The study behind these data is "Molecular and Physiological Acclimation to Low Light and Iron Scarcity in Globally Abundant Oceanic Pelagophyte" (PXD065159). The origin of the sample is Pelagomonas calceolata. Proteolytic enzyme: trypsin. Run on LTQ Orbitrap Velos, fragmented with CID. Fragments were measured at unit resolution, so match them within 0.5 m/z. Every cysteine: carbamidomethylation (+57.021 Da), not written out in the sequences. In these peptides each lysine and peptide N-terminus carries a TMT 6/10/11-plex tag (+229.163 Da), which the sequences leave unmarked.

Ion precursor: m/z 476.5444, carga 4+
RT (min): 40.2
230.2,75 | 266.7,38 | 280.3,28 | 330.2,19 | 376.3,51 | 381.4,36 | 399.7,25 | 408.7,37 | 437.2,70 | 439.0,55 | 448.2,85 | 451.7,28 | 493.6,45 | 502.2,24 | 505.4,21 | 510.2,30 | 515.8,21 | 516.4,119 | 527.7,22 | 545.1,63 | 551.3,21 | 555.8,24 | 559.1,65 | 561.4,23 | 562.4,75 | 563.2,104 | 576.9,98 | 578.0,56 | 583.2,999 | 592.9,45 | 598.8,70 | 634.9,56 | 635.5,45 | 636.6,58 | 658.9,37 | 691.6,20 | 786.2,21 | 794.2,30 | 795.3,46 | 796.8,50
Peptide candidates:
#1 KVEGLRAEGEK, probability 99%
Elemental formula: C75[13C]12H150N19[15N]3O24
Monoisotopic mass: 1902.1507 Da
Error: -1.2 ppm
Bond coverage: 5 of 10
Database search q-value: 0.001
Precursor neutral mass: 1902.148 Da
Peak assignments: y1 376.3; b8+++ 448.2; y2 505.4; y7++ 516.4; b6-NH3++ 563.2; y10++ 658.9